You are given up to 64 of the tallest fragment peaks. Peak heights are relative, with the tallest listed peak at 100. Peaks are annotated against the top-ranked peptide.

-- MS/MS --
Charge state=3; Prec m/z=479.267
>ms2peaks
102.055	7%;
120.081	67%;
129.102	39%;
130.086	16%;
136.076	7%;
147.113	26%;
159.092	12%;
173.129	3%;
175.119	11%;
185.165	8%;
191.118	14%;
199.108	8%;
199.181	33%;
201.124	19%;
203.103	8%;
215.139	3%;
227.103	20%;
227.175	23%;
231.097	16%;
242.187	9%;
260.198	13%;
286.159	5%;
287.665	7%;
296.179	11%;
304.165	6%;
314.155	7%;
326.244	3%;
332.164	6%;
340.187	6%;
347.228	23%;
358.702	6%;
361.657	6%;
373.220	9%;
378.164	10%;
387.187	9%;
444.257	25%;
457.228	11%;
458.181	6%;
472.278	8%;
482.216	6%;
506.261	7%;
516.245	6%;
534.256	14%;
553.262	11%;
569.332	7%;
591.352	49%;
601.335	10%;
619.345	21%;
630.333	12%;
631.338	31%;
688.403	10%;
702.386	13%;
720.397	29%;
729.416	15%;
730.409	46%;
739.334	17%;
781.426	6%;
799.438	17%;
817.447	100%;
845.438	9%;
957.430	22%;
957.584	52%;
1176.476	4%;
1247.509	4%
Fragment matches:
102.06: immonium E
120.08: immonium F
129.10: y1-H2O
130.09: y1-NH3
147.11: y1
173.13: SI-CO internal
199.11: PE-CO internal
201.12: SI internal
203.10: TE-CO internal
227.10: PE internal
231.10: TE internal
242.19: b2
260.20: y2
287.67: y5-NH3(2+)
296.18: y5(2+)
314.16: LMS-H2O internal
332.16: LMS internal
340.19: PEL internal
347.23: y3
358.70: b6(2+)
378.16: TEF internal
472.28: b4
506.26: KTEF internal
591.35: y5
601.34: b5-H2O
619.35: b5
702.39: y6-H2O
720.40: y6
799.44: y7-H2O
817.45: y7
845.44: b7
Candidate sequences:
#1 LKTEFPELMSIK: 0.99
PTMs: none
Formula: C66H110N14O19S
Intensity explained: 56%
Backbone bonds with an ion: 8 of 11
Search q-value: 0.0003
Precursor neutral mass: 1434.779 Da
Residues the ladder does not order: L1-K2, T3-E4, L8-M9

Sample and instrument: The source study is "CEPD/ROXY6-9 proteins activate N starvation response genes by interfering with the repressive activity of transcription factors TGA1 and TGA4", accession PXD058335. Source species: Arabidopsis thaliana. Recorded for this sample: strain: Col-0; material: root; treatment: biotin 150 µM, 1 h; extract: streptavidin pull-down of biotinylated proteins. The enzyme used for digestion was trypsin. Data were collected on Q Exactive HF. Where isotope peaks gave a fragment's charge, it was converted to its singly charged m/z.